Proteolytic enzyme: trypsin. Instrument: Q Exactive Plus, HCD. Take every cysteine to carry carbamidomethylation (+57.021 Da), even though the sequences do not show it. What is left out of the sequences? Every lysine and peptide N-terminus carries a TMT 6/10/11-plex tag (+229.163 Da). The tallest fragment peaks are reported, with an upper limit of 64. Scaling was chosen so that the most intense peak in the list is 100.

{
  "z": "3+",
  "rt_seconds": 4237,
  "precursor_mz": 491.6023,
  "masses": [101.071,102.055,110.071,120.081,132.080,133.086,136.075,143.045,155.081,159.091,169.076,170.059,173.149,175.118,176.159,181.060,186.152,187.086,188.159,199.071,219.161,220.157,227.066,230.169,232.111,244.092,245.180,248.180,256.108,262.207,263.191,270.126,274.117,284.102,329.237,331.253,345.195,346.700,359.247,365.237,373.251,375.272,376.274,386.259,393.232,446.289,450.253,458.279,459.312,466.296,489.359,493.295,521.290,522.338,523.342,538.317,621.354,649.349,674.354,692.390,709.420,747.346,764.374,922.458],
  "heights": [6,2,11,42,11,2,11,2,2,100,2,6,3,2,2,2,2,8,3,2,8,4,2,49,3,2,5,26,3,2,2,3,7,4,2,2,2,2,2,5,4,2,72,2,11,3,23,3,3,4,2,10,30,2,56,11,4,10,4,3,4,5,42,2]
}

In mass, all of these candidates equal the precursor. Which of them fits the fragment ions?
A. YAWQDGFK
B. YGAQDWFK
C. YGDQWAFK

B, peptide YGAQDWFK. Matched b and y ions stand at 3 for A, 8 for B and 4 for C.

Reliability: 0.99
Assigned peaks: 159.091 is immonium W, 376.274 is y1, 523.342 is y2, 230.169 is whole tag, 120.081 is immonium F, 764.374 is b5, 521.290 is b3, 450.253 is b2, 136.075 is immonium Y, 393.232 is b1, 649.349 is b4, 493.295 is a3, 101.071 is immonium Q, 747.346 is b5-NH3, 365.237 is a1, 709.420 is y3, 621.354 is a4, 692.390 is y3-NH3, 346.700 is y3-NH3++, 244.092 is int QD, 359.247 is y1-NH3